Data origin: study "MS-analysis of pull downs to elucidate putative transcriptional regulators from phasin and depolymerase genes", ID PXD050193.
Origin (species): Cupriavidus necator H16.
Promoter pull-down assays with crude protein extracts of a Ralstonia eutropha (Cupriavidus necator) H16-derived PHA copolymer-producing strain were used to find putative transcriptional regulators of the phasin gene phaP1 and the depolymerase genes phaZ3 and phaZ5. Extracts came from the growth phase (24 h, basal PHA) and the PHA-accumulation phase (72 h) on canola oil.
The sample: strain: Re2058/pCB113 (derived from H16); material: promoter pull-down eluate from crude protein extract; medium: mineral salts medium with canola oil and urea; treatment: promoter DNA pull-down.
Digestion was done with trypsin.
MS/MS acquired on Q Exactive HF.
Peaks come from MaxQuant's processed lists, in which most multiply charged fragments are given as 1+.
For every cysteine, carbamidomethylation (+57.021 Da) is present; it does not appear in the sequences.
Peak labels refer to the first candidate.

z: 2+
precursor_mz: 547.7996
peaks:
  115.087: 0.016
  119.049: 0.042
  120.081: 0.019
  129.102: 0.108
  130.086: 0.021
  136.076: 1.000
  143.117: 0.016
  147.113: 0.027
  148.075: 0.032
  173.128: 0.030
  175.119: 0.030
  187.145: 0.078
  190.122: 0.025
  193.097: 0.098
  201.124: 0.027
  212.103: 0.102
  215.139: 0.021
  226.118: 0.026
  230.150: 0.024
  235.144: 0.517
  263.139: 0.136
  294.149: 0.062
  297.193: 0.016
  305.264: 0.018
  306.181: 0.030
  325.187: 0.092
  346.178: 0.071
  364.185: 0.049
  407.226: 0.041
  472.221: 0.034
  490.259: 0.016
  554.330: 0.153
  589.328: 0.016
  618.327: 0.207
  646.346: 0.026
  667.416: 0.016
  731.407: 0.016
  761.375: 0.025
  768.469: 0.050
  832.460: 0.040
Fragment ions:
mz,ion
147.113,y(1)+
294.149,y(2)+
407.226,y(3)+
618.327,y(5)+
731.407,y(6)+
832.460,y(7)+
263.139,b(2)+
364.185,b(3)+
129.102,y(1)-H2O+
130.086,y(1)-NH3+
230.150,y(2)-CH4SO+
554.330,y(5)-CH4SO+
667.416,y(6)-CH4SO+
346.178,b(3)-H2O+
235.144,a(2)+
173.128,internal-VT-CO
187.145,internal-TL-CO
201.124,internal-VT
212.103,internal-PN
215.139,internal-TL
325.187,internal-LPN
472.221,internal-PNIM(ox)
136.076,immonium Y
ID: YVTLPNIM(ox)K
How sure: 0.99
Elemental formula: C50H83N11O14S
Theoretical neutral mass: 1093.5842 Da
Mass error: +0.4 ppm
Intensity explained: 85%
Bond coverage: 6 of 8
Source protein: Electron transfer flavoprotein subunit beta (fixA, Q0KDG0)
Order not fixed by the main ion series: Y1-V2, P5-N6